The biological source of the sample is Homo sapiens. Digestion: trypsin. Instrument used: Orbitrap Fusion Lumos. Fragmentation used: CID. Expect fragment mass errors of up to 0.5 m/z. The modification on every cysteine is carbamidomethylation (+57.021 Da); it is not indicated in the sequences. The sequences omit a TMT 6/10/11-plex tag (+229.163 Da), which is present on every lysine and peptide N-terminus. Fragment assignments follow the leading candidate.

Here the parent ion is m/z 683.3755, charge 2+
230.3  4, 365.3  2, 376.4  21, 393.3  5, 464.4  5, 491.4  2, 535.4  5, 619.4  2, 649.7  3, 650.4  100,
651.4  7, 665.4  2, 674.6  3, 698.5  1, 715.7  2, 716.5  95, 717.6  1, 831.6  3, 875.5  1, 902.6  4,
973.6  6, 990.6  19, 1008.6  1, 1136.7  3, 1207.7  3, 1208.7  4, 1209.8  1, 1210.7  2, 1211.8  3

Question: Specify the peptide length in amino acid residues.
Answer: It has 8 residues.

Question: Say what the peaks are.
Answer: 376.4 is y1 +K, 491.4 is y2 +D, 619.4 is y3 +Q, 716.5 is y4 +P, 831.6 is y5 +D, 902.6 is y6 +A, 393.3 is b1 +Y, 464.4 is b2 +A, 535.4 is b3 +A, 650.4 is b4 +D, 875.5 is b6 +PQ, 990.6 is b7 +D, 698.5 is y4-H2O, 674.6 is prec-H2O++, 651.4 is b4 M+1, 717.6 is y4 M+1

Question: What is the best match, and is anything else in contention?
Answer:
#1 YAADPQDK (prob. 0.99)

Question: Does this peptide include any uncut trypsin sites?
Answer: None present.